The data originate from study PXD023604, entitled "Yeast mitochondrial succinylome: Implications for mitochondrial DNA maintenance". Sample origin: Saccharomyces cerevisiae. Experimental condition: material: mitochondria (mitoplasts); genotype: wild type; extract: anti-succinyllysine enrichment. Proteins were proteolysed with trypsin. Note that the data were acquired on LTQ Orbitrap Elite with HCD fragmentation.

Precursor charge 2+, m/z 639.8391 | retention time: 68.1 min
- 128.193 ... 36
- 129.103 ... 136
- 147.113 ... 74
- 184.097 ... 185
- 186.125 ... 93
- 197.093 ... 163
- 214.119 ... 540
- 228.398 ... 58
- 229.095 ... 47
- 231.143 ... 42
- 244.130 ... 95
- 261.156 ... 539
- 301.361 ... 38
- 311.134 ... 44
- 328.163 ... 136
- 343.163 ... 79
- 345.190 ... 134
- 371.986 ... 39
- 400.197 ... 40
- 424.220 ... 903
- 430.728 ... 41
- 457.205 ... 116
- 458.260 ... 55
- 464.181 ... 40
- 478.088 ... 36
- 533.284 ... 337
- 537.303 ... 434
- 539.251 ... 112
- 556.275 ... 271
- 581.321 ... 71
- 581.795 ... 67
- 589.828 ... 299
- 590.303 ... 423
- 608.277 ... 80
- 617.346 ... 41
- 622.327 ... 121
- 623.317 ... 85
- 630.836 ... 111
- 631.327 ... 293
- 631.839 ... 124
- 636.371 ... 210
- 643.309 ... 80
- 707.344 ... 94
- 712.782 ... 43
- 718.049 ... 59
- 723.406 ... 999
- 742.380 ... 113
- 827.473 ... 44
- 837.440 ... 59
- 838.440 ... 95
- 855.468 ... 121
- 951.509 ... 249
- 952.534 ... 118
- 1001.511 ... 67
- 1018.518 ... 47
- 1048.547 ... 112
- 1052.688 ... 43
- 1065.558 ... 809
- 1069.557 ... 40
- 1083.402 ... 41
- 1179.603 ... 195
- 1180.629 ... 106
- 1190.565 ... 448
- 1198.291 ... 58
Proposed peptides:
  VNNK[Succinyl]SVIYNK | high
Intensity explained: 74%; Protein: Cytochrome c oxidase subunit 1 (COX1, P00401); Residues: 484-493; Species: Saccharomyces cerevisiae; Measured neutral mass: 1277.664 Da
Interpreted peaks:
723.406,y6
424.220,y3
1065.558,y8
214.119,b2
261.156,y2
537.303,y4
590.303,y9^2+
533.284,y8^2+
631.327,p-NH3^2+
556.275,b4
951.509,y7
636.371,y5
1179.603,y9
197.093,b2-NH3
129.103,y1-H2O
328.163,b3
855.468,b7
457.205,int(NNK[Succinyl])
742.380,b6
539.251,b4-NH3
630.836,p-H2O^2+
838.440,b7-NH3
244.130,y2-NH3
186.125,a2
643.309,b5
343.163,int(NK[Succinyl])
147.113,y1
581.795,y9-NH3^2+
837.440,b7-H2O
229.095,int(NN)
1018.518,b8
311.134,b3-NH3